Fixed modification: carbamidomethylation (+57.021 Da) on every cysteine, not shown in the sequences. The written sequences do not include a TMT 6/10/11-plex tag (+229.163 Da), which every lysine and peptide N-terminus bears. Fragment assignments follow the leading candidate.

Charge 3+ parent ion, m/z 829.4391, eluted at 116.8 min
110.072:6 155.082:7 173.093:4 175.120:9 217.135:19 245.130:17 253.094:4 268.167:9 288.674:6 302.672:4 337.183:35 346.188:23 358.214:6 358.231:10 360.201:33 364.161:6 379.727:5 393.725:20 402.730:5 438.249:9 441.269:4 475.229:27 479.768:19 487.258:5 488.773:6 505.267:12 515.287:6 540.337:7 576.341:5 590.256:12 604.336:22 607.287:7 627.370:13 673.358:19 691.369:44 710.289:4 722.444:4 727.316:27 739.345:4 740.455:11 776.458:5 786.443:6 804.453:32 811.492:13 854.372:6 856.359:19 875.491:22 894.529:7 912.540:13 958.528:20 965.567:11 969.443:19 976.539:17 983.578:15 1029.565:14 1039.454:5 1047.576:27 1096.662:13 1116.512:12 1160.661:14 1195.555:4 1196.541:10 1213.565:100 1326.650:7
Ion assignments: y1 +R = 175.120; y3 +AN = 360.201; y4 +D = 475.229; y5 +D = 590.256; y6 +H = 727.316; y6^2 = 364.161; y7 +E = 856.359; y8 +L = 969.443; y9 +F = 1116.512; y10 +P = 1213.565; y10^2 = 607.287; y11 +I = 1326.650; b1 +Q = 358.231; b2 +M(+15.99) = 505.267; b3 +V = 604.336; b4 +S = 691.369; b5 +I = 804.453; b6 +A = 875.491; b7 +T = 976.539; b8 +A = 1047.576; b9 +L = 1160.661; y6-NH3 = 710.289; y10-H2O = 1195.555; y10-NH3 = 1196.541; b2-CH4SO = 441.269; b2-H2O = 487.258; b3-CH4SO = 540.337; b4-CH4SO = 627.370; b4-H2O = 673.358; b5-CH4SO = 740.455; b5-H2O = 786.443; b6-CH4SO = 811.492; b7-CH4SO = 912.540; b7-H2O = 958.528; b8-CH4SO = 983.578; b8-H2O = 1029.565; b9-CH4SO = 1096.662; a3 = 576.341; a5 = 776.458; internal AT-H2O = 155.082; internal AT = 173.093; internal PF-CO = 217.135; internal PF = 245.130; internal HD = 253.094; internal IPF = 358.214; internal PFLEHD = 739.345; imm H = 110.072
ID: QM(+15.99)VSIATALIPFLEHDDANR, very high
Molecular formula: C106[13C]4H177N28[15N]O34S
Theoretical neutral mass: 2485.2838 Da
Error: +4.7 ppm
Bond coverage: 18 of 19
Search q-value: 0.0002
Species: Desulfitobacterium hafniense
Precursor neutral mass: 2485.295 Da

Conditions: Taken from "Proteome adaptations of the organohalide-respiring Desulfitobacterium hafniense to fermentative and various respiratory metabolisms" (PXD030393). Source organism: Desulfitobacterium hafniense DCB-2. Sample conditions: strain: DCB-2; material: cells; extract: OFF-Gel peptide fraction; fraction: 02. The proteins underwent trypsin digestion. Acquired on Orbitrap Fusion Lumos with HCD.